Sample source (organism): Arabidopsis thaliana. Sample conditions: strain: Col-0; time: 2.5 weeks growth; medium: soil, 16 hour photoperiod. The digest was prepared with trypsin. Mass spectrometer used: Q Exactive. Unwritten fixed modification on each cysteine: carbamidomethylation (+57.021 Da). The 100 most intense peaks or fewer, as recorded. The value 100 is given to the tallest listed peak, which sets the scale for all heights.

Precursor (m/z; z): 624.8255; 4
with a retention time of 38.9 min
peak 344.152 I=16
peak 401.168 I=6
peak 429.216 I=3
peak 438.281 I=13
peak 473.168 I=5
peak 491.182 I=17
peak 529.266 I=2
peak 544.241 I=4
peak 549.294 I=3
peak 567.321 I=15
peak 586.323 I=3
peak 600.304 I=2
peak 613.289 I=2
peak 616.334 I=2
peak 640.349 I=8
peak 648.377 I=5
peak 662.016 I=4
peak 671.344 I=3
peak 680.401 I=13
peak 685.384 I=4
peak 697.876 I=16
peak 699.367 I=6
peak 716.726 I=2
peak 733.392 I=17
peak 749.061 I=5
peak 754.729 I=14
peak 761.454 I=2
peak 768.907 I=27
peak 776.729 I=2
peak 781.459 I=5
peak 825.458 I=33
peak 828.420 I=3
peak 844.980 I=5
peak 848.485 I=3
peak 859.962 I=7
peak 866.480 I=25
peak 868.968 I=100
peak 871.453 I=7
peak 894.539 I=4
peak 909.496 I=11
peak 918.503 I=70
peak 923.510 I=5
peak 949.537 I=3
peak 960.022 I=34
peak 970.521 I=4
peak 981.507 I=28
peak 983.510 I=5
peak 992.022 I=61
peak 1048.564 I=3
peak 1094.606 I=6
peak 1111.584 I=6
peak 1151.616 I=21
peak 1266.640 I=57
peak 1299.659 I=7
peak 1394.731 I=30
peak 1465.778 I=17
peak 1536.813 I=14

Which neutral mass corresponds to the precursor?
2495.273 Da; that is (m/z − 1.00728) times 4.

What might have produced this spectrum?
1. GIDDIM[Oxidation]VSLAAKDGIDWLEYKK (confidence 99%)

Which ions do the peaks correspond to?
401.168 [b4], 429.216 [internal-WLE], 491.182 [internal-DDIM[Oxidation]], 544.241 [internal-DWLE], 567.321 [y4], 680.401 [y5], 697.876 [y11++], 733.392 [y12++], 768.907 [y13++], 825.458 [y14++], 859.962 [y15-H2O++], 866.480 [y6], 868.968 [y15++], 909.496 [y16-H2O++], 918.503 [y16++], 960.022 [y17-CH4SO++], 981.507 [y7], 983.510 [y17-NH3++], 992.022 [y17++], 1048.564 [y18++], 1151.616 [y9], 1266.640 [y10], 1394.731 [y11], 1465.778 [y12], 1536.813 [y13]

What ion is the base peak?
You are looking at y15++ at m/z 868.968, which corresponds to the last 15 residues (SLAAKDGIDWLEYKK), charge 2+.

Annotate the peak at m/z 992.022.
m/z 992.022 is identified as y17++, representing the last 17 residues (MVSLAAKDGIDWLEYKK), charge 2+.

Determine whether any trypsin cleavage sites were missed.
Uncut after K12 and K21; total 2.

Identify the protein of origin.
Ferredoxin--NADP reductase, leaf isozyme 1, chloroplastic (LFNR1, Q9FKW6), residues 326 to 347; the same sequence is also encoded elsewhere (other genes: 4).